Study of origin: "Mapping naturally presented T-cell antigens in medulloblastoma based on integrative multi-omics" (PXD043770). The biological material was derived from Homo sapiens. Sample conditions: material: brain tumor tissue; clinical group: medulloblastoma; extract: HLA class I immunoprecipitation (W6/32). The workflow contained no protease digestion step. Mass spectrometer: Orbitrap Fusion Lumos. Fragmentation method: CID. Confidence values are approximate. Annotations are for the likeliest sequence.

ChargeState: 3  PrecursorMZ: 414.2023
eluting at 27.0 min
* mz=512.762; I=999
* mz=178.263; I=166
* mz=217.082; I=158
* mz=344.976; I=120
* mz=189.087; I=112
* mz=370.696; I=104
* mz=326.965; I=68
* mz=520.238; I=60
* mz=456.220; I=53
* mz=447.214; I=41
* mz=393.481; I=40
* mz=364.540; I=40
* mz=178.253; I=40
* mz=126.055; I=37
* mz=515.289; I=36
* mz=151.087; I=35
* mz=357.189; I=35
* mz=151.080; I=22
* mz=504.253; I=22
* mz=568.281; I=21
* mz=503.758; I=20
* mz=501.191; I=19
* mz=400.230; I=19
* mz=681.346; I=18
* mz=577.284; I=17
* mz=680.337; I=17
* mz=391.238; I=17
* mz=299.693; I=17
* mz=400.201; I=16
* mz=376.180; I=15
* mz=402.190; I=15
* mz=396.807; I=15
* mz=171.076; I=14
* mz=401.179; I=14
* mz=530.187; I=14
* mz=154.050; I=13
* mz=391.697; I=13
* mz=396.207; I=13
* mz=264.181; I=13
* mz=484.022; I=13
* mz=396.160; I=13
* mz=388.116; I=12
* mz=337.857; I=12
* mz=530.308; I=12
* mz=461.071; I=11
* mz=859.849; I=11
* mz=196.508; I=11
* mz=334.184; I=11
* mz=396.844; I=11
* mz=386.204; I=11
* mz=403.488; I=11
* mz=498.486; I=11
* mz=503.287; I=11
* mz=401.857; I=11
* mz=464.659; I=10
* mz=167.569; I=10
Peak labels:
530.308: y4
334.184: y5^2 +H
391.697: y6^2 +D
456.220: y7^2 +E
512.762: y8^2 +I
577.284: y9^2 +E
217.082: b2 +SE
447.214: y7-H2O^2
503.758: y8-H2O^2
504.253: y8-NH3^2
568.281: y9-H2O^2
189.087: a2
Top candidate: SEIEDHNRQL
Posterior probability: 99%
Alternative assignments: none close
Calculated monoisotopic mass: 1239.5844 Da | Matched intensity: 55% | Backbone bonds with an ion: 6 of 9 | Source protein: Microtubule cross-linking factor 1 (MTCL1, Q9Y4B5) | Protein positions: 653-662 | Protein's organism: Homo sapiens | Precursor neutral mass: 1239.585 Da | Residues the ladder does not order: N7-L10